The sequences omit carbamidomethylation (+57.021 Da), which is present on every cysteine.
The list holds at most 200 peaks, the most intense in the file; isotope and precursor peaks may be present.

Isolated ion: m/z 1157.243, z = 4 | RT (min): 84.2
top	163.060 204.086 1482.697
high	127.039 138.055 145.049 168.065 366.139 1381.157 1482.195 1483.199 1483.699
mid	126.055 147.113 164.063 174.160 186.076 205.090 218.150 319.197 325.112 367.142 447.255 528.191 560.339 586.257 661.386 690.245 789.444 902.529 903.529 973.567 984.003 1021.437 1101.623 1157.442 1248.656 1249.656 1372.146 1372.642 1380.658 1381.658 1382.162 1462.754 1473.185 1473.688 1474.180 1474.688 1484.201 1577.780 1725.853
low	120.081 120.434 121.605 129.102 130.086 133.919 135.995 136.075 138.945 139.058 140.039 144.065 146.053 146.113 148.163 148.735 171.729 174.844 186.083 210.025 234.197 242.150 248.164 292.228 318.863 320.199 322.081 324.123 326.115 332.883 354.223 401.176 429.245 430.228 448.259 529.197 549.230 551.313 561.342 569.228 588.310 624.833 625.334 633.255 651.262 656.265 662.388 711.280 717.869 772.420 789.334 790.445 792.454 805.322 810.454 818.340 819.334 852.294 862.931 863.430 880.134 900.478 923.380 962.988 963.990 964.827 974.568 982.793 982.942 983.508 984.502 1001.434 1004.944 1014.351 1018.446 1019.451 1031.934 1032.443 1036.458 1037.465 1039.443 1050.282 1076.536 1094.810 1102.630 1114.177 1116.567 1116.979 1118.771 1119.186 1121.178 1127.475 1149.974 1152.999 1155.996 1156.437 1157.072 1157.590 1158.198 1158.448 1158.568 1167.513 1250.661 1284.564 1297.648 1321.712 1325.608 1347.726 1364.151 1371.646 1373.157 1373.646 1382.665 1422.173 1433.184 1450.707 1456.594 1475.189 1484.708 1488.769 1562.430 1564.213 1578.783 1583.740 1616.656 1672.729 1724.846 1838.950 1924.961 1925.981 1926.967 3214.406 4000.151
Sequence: NSQAN[Glycan:HexNAc2Hex9]ASYSLFDDVM[Oxidation]QALQTLQTAK at M+1
Posterior probability: 90%
Also possible: none in contention
Molecular formula: C187H302N34O98S | Theoretical neutral mass: 4623.9414 Da | Share of listed intensity explained: 60% | Cleavages seen: 19 of 24 | Organism: Candida albicans | Residues whose order the peaks leave open: N1-A4, N5-A6, S7-Y8
Identified fragments: y(1) at 147.113 | y(2) at 218.150 | y(3) at 319.197 | y(4) at 447.255 | y(5) at 560.339 | y(6) at 661.386 | y(7) at 789.444 | y(8) at 902.529 | y(9) at 973.567 | y(10) at 1101.623 | y(10)²⁺ at 551.313 | y(11) at 1248.656 | y(11)²⁺ at 624.833 | y(12) at 1347.726 | y(13) at 1462.754 | y(14) at 1577.780 | y(15) at 1724.846 | y(15)²⁺ at 862.931 | y(17) at 1924.961 | y(17)²⁺ at 962.988 | b(4) at 401.176 | b(6) at 586.257 | b(9) at 923.380 | b(10) at 1036.458 | y(1)-H2O at 129.102 | y(4)-H2O at 429.245 | b(6)-NH3 at 569.228 | b(7)-NH3 at 656.265 | b(8)-H2O at 818.340 | HexNAc fragment at 138.055 | HexNAc fragment at 144.065 | HexNAc-2H2O at 168.065 | HexNAc-H2O at 186.076 | HexNAc at 204.086 | HexHexNAc at 366.139 | Hex2HexNAc at 528.191 | Y0²⁺ at 1380.658 | Y1²⁺ at 1482.195 | Y2²⁺ at 1583.740 | int. LQ at 242.150 | HexNAc fragment isotope at 139.058 | HexNAc isotope at 205.090 | y(3) isotope at 320.199 | HexHexNAc isotope at 367.142 | y(4) isotope at 448.259 | Hex2HexNAc isotope at 529.197 | y(5) isotope at 561.342 | y(11)²⁺ isotope at 625.334 | y(6) isotope at 662.388 | y(7) isotope at 790.445 | y(15)²⁺ isotope at 863.430 | y(8) isotope at 903.529 | y(9) isotope at 974.568 | b(10) isotope at 1037.465 | y(10) isotope at 1102.630 | y(11) isotope at 1249.656 | y(11) 2nd isotope at 1250.661 | Y0²⁺ isotope at 1381.157 | Y0²⁺ 2nd isotope at 1381.658 | Y0²⁺ 3rd isotope at 1382.162 | Y1²⁺ isotope at 1482.697 | Y1²⁺ 2nd isotope at 1483.199 | Y1²⁺ 3rd isotope at 1483.699 | y(14) isotope at 1578.783 | y(15) isotope at 1725.853

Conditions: The sample was obtained from Candida albicans. Sample conditions: strain: SC5314; material: biofilm-derived extracellular vesicles; medium: RPMI 1640 with HEPES; time: 48 h biofilm growth. Enzyme used for proteolysis: trypsin. Run on Q Exactive HF.